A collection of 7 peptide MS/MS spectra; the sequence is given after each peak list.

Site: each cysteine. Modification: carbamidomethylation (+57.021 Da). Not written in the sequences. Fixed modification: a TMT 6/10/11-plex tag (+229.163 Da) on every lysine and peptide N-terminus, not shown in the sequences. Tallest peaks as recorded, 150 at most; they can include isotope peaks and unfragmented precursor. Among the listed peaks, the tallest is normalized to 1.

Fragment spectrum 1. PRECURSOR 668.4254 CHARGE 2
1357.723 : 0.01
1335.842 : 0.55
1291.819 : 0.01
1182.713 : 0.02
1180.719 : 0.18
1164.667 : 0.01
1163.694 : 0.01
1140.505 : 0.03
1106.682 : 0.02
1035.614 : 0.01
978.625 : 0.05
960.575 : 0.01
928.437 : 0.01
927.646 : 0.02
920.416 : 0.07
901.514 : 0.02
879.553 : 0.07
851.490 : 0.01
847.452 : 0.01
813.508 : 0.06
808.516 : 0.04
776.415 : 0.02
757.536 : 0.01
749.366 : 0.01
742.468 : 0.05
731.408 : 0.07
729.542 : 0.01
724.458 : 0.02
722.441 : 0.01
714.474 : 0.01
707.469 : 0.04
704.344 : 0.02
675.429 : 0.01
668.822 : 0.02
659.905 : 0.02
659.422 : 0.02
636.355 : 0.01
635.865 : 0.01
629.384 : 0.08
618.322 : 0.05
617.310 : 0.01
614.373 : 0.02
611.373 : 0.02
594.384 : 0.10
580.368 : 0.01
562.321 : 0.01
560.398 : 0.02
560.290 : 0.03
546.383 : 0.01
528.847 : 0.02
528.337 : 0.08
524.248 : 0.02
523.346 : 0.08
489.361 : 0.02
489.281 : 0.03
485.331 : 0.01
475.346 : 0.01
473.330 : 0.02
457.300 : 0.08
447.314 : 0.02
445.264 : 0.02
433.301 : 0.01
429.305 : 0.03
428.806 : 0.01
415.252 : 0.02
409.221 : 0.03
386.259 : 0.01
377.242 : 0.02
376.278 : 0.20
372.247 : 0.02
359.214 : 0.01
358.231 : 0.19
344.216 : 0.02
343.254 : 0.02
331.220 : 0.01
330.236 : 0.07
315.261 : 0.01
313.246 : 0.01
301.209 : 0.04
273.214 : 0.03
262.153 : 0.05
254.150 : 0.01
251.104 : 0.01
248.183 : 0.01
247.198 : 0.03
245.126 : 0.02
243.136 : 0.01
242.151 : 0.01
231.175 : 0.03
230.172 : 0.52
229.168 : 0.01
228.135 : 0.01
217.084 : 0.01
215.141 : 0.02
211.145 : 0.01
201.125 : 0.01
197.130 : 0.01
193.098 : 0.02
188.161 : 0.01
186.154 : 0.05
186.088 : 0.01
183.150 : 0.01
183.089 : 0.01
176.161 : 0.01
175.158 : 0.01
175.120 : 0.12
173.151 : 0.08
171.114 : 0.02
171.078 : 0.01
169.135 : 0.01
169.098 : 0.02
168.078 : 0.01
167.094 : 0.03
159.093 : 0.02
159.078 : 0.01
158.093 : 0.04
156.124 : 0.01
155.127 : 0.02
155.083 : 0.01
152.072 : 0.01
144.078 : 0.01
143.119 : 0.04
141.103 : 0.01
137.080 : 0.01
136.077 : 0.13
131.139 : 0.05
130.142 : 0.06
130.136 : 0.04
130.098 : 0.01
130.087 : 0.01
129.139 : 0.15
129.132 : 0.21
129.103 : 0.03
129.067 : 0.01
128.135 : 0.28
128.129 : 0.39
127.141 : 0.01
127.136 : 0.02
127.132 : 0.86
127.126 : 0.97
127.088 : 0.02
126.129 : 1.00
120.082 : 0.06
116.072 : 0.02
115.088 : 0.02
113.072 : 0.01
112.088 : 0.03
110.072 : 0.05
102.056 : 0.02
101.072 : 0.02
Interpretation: QVATIAFK, probability 99%
Modified residues: only the fixed ones
Theoretical neutral mass: 1334.8328 Da
Share of listed intensity explained: 72%
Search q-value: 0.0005
Precursor neutral mass: 1334.836 Da
Order taken from the database: none
Annotation: 376.278 y1; 523.346 y2; 594.384 y3; 707.469 y4; 808.516 y5; 879.553 y6; 978.625 y7; 358.231 b1; 457.300 b2; 528.337 b3; 629.384 b4; 742.468 b5; 813.508 b6; 960.575 b7; 611.373 b4-H2O; 724.458 b5-H2O; 330.236 a1; 429.305 a2; 714.474 a5; 659.422 precursor-H2O++; 1335.842 precursor; 101.072 imm Q; 120.082 imm F; 230.172 cleaved tag; 126.129 reporter; 127.126 reporter; 127.132 reporter; 127.136 reporter; 128.129 reporter; 128.135 reporter; 129.132 reporter; 129.139 reporter; 130.136 reporter; 130.142 reporter; 131.139 reporter; 231.175 cleaved tag M+1

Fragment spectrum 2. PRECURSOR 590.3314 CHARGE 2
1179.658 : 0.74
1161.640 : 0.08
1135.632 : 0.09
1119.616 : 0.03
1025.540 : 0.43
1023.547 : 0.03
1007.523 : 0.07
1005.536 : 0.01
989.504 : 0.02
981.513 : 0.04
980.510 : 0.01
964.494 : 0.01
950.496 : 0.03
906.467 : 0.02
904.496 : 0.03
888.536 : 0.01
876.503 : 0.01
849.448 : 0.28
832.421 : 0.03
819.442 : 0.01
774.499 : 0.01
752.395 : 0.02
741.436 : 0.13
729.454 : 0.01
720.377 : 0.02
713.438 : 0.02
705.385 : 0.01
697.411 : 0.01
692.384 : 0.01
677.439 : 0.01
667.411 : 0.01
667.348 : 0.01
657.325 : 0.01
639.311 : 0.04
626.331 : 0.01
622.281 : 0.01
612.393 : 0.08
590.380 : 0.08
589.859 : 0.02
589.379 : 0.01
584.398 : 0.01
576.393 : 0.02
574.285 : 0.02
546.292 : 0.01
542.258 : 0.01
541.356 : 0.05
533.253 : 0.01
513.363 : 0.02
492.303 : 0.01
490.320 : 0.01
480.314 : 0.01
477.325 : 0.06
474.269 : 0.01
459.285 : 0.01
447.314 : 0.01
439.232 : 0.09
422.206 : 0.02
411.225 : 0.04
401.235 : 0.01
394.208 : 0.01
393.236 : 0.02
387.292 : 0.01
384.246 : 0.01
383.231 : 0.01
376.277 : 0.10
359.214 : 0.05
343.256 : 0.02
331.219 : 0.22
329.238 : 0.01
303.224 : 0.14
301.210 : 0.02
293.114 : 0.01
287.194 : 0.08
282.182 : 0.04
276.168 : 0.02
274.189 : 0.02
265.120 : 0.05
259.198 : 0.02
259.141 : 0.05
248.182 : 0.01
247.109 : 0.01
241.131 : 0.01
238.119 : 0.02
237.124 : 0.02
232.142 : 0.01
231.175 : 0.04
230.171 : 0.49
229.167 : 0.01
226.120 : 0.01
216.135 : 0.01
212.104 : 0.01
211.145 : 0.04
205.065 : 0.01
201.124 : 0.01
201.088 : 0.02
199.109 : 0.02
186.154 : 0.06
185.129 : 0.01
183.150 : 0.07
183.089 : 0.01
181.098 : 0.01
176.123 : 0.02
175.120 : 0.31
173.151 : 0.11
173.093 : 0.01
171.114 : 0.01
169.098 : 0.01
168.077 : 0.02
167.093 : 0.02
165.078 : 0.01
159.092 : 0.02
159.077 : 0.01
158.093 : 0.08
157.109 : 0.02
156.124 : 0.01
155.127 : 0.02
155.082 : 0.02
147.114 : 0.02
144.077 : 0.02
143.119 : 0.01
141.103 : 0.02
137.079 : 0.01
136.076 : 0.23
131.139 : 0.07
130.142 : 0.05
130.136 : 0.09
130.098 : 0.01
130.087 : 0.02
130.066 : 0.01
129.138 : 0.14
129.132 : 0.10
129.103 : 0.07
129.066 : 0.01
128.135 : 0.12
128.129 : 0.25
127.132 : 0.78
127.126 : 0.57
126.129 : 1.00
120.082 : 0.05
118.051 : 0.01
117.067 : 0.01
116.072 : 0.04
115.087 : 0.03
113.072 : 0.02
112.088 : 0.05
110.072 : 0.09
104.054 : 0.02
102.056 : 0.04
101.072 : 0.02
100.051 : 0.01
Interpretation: TPIAEYTR, probability 99%
Modified residues: only the fixed ones
Theoretical neutral mass: 1178.6498 Da
Share of listed intensity explained: 70%
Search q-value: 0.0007
Precursor neutral mass: 1178.648 Da
Order taken from the database: none
Annotation: 175.120 y1; 276.168 y2; 439.232 y3; 639.311 y5; 752.395 y6; 849.448 y7; 331.219 b1; 541.356 b3; 612.393 b4; 741.436 b5; 904.496 b6; 157.109 y1-H2O; 158.093 y1-NH3; 259.141 y2-NH3; 422.206 y3-NH3; 622.281 y5-NH3; 832.421 y7-NH3; 303.224 a1; 513.363 a3; 584.398 a4; 713.438 a5; 876.503 a6; 1179.658 precursor; 282.182 PIA internal; 411.225 PIAE internal; 574.285 PIAEY internal; 102.056 imm E; 112.088 imm R-NH3; 136.076 imm Y; 230.171 cleaved tag; 126.129 reporter; 127.126 reporter; 127.132 reporter; 128.129 reporter; 128.135 reporter; 129.132 reporter; 129.138 reporter; 130.136 reporter; 130.142 reporter; 131.139 reporter; 137.079 imm Y M+1; 176.123 y1 M+1; 231.175 cleaved tag M+1

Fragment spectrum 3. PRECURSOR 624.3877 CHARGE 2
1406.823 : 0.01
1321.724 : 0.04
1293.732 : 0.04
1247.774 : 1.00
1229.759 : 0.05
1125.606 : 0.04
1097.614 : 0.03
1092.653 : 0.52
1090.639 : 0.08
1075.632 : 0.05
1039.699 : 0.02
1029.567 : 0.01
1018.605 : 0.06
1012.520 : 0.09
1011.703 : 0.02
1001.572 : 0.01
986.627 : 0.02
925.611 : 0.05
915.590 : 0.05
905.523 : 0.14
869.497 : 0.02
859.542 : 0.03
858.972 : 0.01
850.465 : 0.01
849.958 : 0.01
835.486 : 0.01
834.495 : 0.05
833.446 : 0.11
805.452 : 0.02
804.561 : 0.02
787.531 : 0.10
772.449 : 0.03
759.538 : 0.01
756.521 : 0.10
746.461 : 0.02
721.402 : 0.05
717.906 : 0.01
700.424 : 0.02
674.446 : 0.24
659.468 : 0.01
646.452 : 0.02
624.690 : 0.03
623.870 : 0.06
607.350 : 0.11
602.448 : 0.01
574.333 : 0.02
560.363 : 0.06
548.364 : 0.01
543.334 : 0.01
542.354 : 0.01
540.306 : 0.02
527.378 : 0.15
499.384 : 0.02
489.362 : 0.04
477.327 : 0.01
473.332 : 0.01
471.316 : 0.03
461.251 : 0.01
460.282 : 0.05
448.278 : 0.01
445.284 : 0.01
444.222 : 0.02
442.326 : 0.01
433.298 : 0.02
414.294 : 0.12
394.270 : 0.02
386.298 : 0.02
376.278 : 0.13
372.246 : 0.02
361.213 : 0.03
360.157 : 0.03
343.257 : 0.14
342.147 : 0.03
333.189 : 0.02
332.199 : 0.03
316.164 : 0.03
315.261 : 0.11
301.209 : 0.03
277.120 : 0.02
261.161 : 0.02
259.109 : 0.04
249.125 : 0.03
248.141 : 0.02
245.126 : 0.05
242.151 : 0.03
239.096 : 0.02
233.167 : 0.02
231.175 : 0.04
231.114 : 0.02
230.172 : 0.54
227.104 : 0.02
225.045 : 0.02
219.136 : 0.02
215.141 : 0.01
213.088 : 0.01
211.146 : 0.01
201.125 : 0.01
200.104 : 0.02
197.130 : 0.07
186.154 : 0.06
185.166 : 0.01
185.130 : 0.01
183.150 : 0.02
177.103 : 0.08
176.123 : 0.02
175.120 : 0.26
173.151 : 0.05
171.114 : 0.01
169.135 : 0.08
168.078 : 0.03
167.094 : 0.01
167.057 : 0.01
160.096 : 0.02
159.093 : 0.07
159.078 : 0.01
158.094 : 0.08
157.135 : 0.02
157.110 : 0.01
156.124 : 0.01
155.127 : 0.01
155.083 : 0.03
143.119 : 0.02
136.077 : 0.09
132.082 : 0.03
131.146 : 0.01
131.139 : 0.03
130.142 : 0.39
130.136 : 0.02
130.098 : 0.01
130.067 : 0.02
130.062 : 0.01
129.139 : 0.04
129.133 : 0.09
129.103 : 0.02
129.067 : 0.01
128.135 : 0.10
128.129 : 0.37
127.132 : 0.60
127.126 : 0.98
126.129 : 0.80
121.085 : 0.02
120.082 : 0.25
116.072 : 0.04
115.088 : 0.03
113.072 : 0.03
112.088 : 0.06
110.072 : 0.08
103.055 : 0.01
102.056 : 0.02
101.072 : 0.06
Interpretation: LALFLQASR, probability 99%
Modified residues: only the fixed ones
Theoretical neutral mass: 1246.7600 Da
Share of listed intensity explained: 66%
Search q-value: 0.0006
Precursor neutral mass: 1246.761 Da
Order taken from the database: none
Annotation: 175.120 y1; 333.189 y3; 461.251 y4; 574.333 y5; 721.402 y6; 905.523 y8; 343.257 b1; 414.294 b2; 527.378 b3; 674.446 b4; 787.531 b5; 915.590 b6; 986.627 b7; 157.110 y1-H2O; 158.094 y1-NH3; 245.126 y2-NH3; 316.164 y3-NH3; 444.222 y4-NH3; 315.261 a1; 386.298 a2; 499.384 a3; 646.452 a4; 759.538 a5; 1247.774 precursor; 332.199 ALF internal; 445.284 ALFL internal; 101.072 imm Q; 112.088 imm R-NH3; 120.082 imm F; 230.172 cleaved tag; 126.129 reporter; 127.126 reporter; 127.132 reporter; 128.129 reporter; 128.135 reporter; 129.133 reporter; 129.139 reporter; 130.136 reporter; 130.142 reporter; 131.139 reporter; 131.146 reporter; 121.085 imm F M+1; 176.123 y1 M+1; 231.175 cleaved tag M+1

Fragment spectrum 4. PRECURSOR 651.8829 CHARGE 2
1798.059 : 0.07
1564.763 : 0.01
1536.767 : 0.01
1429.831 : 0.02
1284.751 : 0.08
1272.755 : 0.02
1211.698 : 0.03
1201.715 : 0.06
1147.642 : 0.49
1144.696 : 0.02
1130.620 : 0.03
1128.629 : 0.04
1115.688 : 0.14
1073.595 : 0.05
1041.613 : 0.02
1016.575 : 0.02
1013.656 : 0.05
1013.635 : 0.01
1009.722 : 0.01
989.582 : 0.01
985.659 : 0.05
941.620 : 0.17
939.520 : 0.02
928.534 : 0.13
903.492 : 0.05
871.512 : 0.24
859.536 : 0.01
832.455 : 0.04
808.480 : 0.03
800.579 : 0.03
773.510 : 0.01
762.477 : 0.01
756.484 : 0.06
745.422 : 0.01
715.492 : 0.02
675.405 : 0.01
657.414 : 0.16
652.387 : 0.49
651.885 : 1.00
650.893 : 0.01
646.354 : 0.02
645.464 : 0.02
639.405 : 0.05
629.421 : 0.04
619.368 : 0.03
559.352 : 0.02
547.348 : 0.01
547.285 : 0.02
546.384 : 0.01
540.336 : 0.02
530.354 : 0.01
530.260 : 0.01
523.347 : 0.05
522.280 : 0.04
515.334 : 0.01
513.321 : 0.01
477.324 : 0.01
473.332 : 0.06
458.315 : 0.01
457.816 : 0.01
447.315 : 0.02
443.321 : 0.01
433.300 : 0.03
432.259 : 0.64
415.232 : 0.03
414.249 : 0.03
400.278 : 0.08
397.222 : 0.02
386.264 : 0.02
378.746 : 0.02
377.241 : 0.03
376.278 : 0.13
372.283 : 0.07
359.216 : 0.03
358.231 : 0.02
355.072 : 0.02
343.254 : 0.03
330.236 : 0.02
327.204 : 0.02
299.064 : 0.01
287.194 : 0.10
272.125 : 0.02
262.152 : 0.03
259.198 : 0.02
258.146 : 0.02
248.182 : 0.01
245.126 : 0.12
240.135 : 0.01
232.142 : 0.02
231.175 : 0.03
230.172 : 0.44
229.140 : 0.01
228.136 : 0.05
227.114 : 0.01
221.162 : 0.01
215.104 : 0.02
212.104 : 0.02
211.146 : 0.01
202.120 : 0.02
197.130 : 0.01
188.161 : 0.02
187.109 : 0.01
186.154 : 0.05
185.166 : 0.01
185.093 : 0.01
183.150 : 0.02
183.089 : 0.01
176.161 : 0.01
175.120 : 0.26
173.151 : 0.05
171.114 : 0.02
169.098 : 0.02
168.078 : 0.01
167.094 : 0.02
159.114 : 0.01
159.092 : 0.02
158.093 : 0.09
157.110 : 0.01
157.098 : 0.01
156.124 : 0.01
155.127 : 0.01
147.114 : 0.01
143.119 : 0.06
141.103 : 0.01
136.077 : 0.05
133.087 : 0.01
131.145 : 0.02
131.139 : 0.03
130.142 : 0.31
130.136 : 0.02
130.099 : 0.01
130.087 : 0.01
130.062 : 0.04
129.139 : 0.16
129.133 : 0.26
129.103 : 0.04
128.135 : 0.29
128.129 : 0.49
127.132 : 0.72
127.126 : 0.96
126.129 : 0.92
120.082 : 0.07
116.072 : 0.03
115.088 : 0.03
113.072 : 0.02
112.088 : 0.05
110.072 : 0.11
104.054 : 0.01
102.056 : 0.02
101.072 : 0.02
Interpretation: GLASVVDGISR, probability 99%
Modified residues: only the fixed ones
Theoretical neutral mass: 1301.7506 Da
Share of listed intensity explained: 73%
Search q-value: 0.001
Precursor neutral mass: 1301.751 Da
Order taken from the database: none
Annotation: 175.120 y1; 262.152 y2; 432.259 y4; 547.285 y5; 646.354 y6; 745.422 y7; 832.455 y8; 903.492 y9; 1016.575 y10; 287.194 b1; 400.278 b2; 657.414 b5; 756.484 b6; 871.512 b7; 928.534 b8; 1041.613 b9; 157.110 y1-H2O; 158.093 y1-NH3; 245.126 y2-NH3; 414.249 y4-H2O; 415.232 y4-NH3; 530.260 y5-NH3; 540.336 b4-H2O; 639.405 b5-H2O; 259.198 a1; 372.283 a2; 443.321 a3; 629.421 a5; 651.885 precursor++; 143.119 GI-CO internal; 159.114 SV-CO internal; 169.098 SV-H2O internal; 171.114 GI internal; 187.109 SV internal; 215.104 VD internal; 240.135 ASV-H2O internal; 258.146 ASV internal; 272.125 VDG internal; 112.088 imm R-NH3; 230.172 cleaved tag; 126.129 reporter; 127.126 reporter; 127.132 reporter; 128.129 reporter; 128.135 reporter; 129.133 reporter; 129.139 reporter; 130.136 reporter; 130.142 reporter; 131.139 reporter; 131.145 reporter; 231.175 cleaved tag M+1; 652.387 precursor++ M+1

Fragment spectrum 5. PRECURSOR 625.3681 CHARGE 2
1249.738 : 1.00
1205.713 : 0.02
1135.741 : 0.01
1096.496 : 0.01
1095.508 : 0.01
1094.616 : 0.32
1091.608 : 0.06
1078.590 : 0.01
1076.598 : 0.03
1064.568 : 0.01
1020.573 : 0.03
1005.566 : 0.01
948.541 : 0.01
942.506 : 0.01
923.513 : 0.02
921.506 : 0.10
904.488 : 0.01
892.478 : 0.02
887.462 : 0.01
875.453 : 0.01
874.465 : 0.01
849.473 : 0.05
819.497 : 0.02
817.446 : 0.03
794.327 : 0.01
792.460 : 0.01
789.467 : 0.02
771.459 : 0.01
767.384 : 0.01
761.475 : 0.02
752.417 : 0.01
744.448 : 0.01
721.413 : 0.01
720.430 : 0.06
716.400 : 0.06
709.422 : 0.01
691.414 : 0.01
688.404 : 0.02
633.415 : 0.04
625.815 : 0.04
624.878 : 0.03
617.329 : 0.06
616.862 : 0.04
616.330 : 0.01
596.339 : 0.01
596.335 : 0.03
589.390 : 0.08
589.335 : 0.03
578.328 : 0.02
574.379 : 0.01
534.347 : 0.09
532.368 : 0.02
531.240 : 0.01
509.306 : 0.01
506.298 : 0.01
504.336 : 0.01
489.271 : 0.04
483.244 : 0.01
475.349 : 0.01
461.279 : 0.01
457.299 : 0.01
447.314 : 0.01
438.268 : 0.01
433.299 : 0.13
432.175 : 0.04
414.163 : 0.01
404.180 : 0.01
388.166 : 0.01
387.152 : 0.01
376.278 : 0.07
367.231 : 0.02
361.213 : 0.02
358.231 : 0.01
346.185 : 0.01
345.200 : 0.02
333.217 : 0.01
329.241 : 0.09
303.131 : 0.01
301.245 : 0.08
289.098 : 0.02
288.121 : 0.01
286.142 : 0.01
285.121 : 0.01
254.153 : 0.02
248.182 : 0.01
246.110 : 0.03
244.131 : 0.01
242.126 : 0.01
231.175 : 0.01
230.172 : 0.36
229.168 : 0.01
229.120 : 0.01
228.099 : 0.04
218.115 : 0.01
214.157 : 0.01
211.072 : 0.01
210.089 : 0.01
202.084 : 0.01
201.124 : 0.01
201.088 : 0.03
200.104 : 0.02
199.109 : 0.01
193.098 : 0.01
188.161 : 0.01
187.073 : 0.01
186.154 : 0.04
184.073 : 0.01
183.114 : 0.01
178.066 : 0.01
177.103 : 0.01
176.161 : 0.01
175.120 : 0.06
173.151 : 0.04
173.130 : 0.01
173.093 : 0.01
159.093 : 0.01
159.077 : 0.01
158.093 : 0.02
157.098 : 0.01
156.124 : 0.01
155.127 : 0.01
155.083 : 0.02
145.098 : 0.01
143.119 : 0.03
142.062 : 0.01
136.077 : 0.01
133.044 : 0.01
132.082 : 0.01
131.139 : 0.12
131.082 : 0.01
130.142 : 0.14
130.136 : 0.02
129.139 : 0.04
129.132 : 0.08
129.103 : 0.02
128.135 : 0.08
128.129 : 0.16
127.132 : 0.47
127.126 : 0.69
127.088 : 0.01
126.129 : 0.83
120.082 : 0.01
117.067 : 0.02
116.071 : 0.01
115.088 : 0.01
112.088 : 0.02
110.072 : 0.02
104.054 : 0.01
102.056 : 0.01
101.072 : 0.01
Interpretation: VCQVTGK, probability 99%
Modified residues: only the fixed ones
Theoretical neutral mass: 1248.7266 Da
Share of listed intensity explained: 71%
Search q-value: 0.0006
Precursor neutral mass: 1248.722 Da
Order taken from the database: none
Annotation: 376.278 y1; 433.299 y2; 534.347 y3; 633.415 y4; 761.475 y5; 921.506 y6; 329.241 b1; 489.271 b2; 617.329 b3; 716.400 b4; 817.446 b5; 874.465 b6; 744.448 y5-NH3; 904.488 y6-NH3; 301.245 a1; 461.279 a2; 589.335 a3; 688.404 a4; 616.862 precursor-NH3++; 1249.738 precursor; 388.166 CQV internal; 101.072 imm Q; 133.044 imm C(cam); 230.172 cleaved tag; 126.129 reporter; 127.126 reporter; 127.132 reporter; 128.129 reporter; 128.135 reporter; 129.132 reporter; 129.139 reporter; 130.136 reporter; 130.142 reporter; 131.139 reporter; 231.175 cleaved tag M+1

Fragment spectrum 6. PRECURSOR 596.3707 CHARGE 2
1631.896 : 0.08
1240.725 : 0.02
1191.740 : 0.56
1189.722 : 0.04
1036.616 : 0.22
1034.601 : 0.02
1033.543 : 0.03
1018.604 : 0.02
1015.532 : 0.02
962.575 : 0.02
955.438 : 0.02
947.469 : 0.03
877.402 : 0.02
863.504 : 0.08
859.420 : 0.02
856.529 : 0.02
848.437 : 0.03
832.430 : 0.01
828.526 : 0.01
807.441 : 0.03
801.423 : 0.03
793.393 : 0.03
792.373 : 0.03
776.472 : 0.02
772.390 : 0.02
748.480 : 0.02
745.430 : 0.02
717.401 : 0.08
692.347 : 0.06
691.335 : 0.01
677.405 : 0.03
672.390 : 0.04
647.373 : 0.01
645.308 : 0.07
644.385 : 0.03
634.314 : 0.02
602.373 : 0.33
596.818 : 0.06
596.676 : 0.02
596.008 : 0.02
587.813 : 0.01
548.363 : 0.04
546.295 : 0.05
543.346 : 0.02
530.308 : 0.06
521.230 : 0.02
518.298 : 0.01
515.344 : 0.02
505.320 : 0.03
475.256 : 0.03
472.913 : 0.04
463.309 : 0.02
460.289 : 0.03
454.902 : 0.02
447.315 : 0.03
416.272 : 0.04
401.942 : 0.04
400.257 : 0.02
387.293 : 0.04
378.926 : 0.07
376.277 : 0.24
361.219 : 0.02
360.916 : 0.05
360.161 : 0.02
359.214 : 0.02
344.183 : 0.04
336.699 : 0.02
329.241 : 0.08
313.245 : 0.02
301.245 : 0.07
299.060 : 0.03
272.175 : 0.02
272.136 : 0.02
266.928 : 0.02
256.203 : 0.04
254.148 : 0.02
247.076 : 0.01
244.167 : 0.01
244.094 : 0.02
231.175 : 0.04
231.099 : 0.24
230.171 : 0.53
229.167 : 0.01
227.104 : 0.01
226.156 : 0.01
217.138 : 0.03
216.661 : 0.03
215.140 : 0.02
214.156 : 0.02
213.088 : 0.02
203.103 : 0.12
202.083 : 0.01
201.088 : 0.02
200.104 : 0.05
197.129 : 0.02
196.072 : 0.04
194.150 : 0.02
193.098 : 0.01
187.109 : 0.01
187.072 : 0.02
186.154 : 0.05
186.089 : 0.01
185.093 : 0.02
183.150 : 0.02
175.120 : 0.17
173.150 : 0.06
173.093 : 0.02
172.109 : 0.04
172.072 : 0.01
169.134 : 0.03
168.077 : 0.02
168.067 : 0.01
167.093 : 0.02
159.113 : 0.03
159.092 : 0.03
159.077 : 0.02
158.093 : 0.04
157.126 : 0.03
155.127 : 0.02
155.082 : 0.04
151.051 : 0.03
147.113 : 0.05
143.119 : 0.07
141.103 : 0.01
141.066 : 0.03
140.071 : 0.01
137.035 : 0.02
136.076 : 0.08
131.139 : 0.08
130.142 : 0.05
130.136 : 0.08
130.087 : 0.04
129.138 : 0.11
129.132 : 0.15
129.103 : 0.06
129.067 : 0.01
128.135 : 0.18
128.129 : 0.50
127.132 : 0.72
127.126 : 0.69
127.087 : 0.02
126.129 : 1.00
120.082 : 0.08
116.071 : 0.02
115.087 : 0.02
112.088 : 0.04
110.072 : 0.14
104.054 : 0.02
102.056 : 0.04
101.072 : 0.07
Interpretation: VSVETAK, probability 90%
Modified residues: only the fixed ones
Theoretical neutral mass: 1190.7276 Da
Share of listed intensity explained: 54%
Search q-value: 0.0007
Precursor neutral mass: 1190.727 Da
Order taken from the database: none
Annotation: 376.277 y1; 447.315 y2; 548.363 y3; 677.405 y4; 776.472 y5; 863.504 y6; 329.241 b1; 416.272 b2; 515.344 b3; 644.385 b4; 745.430 b5; 301.245 a1; 1191.740 precursor; 102.056 imm E; 230.171 cleaved tag; 126.129 reporter; 127.126 reporter; 127.132 reporter; 128.129 reporter; 128.135 reporter; 129.132 reporter; 129.138 reporter; 130.136 reporter; 130.142 reporter; 131.139 reporter; 231.175 cleaved tag M+1

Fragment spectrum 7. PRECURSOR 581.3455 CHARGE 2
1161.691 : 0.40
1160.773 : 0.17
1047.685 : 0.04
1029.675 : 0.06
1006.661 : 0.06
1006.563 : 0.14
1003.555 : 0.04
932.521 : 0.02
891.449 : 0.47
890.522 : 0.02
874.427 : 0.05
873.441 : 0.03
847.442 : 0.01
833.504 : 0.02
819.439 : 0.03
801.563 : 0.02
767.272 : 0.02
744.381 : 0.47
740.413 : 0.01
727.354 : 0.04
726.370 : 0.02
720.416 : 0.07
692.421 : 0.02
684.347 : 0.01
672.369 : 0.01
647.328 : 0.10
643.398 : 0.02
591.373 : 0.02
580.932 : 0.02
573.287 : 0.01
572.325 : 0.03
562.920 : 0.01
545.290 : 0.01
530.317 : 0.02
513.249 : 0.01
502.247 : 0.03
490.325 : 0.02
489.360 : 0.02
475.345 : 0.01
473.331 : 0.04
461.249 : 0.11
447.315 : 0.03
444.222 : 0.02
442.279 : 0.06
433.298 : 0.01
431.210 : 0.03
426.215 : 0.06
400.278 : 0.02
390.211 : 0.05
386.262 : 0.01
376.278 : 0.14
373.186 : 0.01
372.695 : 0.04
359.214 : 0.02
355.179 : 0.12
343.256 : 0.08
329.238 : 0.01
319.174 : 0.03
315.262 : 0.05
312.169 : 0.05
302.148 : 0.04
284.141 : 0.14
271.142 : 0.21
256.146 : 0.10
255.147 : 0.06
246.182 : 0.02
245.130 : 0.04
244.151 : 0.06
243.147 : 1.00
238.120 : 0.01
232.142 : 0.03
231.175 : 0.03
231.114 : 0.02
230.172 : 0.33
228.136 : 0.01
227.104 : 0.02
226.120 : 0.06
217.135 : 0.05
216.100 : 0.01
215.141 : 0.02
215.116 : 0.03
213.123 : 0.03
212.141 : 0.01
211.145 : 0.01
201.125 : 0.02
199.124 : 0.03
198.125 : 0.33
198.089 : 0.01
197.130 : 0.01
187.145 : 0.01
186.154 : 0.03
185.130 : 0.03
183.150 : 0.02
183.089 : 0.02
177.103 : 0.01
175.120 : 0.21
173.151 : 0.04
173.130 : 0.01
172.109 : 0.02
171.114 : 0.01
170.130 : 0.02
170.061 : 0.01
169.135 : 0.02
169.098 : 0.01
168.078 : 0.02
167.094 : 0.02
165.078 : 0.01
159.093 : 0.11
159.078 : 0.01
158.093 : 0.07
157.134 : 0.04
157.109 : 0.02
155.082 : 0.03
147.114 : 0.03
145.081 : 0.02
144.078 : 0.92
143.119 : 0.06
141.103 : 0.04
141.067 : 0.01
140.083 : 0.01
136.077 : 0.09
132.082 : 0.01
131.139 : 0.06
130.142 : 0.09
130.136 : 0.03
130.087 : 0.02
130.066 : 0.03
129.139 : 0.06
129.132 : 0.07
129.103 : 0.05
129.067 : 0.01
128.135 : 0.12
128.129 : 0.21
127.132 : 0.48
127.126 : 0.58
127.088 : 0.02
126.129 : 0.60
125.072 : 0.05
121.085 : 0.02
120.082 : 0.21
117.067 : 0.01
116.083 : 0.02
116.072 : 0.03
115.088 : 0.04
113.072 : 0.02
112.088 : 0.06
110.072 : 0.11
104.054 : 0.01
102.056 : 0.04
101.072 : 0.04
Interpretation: LFTELGPR, probability 90%
Modified residues: only the fixed ones
Theoretical neutral mass: 1160.6756 Da
Share of listed intensity explained: 37%
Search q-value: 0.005
Precursor neutral mass: 1160.676 Da
Order taken from the database: none
Annotation: 175.120 y1; 442.279 y4; 672.369 y6; 819.439 y7; 343.256 b1; 490.325 b2; 591.373 b3; 720.416 b4; 833.504 b5; 890.522 b6; 157.109 y1-H2O; 158.093 y1-NH3; 255.147 y2-NH3; 312.169 y3-NH3; 315.262 a1; 692.421 a4; 1161.691 precursor; 102.056 imm E; 112.088 imm R-NH3; 120.082 imm F; 230.172 cleaved tag; 126.129 reporter; 127.126 reporter; 127.132 reporter; 128.129 reporter; 128.135 reporter; 129.132 reporter; 129.139 reporter; 130.136 reporter; 130.142 reporter; 131.139 reporter; 121.085 imm F M+1; 231.175 cleaved tag M+1

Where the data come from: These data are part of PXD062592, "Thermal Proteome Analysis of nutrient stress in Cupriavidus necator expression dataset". Material from Cupriavidus necator H16 was analysed. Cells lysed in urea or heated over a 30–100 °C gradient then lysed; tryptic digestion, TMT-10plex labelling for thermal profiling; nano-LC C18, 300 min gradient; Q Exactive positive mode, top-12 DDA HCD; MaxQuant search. Proteins were subjected to digestion with trypsin. Acquisition was done on Q Exactive. Fragment peaks have been charge-reduced to 1+ wherever their charge could be determined.